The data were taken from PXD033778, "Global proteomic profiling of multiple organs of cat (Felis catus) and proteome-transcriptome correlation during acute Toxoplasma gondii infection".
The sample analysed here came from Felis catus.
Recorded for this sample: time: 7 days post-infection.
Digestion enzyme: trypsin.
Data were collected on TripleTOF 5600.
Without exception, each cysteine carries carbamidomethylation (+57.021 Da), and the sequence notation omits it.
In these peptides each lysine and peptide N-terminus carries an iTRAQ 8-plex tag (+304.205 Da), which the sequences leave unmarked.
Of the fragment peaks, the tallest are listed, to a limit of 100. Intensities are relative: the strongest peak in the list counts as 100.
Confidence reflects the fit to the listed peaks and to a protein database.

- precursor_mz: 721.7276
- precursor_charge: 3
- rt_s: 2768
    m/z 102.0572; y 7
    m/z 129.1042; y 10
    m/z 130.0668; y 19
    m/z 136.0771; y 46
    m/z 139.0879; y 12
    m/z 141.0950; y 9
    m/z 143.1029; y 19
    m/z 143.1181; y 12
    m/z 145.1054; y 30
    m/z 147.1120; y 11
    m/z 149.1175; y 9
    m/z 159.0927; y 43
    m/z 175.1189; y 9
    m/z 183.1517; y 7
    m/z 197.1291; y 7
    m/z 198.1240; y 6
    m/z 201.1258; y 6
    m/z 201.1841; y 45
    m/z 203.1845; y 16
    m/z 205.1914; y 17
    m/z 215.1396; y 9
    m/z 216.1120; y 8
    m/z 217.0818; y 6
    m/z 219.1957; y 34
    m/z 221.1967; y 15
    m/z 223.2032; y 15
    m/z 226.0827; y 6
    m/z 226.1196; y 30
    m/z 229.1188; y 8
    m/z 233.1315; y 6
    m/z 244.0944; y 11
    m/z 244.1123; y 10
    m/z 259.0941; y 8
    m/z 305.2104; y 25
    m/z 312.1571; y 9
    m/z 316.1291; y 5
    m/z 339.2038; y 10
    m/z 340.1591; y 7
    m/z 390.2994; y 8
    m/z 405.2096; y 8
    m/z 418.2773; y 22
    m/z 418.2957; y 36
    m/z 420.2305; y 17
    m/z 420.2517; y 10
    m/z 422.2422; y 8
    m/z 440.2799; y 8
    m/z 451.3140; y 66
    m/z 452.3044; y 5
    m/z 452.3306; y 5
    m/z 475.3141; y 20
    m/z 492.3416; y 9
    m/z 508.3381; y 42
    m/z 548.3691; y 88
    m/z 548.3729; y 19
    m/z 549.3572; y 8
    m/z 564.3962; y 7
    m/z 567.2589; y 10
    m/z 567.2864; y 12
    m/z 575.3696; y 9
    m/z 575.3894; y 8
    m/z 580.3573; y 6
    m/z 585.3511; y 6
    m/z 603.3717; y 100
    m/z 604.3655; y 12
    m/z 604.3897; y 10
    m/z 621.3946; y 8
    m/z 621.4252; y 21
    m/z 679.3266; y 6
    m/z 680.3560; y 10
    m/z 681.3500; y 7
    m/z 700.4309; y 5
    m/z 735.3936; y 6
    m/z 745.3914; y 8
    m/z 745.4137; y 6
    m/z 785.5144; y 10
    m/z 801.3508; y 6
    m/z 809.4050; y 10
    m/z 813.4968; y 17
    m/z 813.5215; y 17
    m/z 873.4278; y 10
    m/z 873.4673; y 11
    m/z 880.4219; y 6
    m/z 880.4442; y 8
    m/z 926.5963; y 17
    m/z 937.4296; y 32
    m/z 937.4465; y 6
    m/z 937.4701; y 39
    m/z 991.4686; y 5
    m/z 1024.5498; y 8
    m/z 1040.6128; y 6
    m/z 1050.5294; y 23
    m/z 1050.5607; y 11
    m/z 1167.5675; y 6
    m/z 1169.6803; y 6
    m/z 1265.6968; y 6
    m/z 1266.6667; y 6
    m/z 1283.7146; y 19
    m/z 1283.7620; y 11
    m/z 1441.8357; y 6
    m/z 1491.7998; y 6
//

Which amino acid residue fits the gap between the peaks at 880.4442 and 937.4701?
Observed difference: 57.0259. Matching residue: glycine (G). Residue mass: 57.0215.

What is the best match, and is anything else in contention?
DM(+15.99)LEAGILDTYLGK
Confidence: almost certain
Lower-ranked matches: none found

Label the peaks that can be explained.
- 136.08: imm. Y
- 451.31: y1
- 508.34: y2
- 604.39: y3-NH3
- 621.43: y3
- 680.36: b3
- 809.41: b4
- 873.47: b6-CH4SO
- 880.44: b5
- 937.47: b6
- 1050.53: b7
- 1283.76: y9

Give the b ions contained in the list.
b3, b4, b5, b6 and b7.

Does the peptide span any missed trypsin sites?
There are none.

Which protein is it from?
T-complex protein 1 subunit theta (CCT8, A0ABI7Y1X6), residues 518 to 531.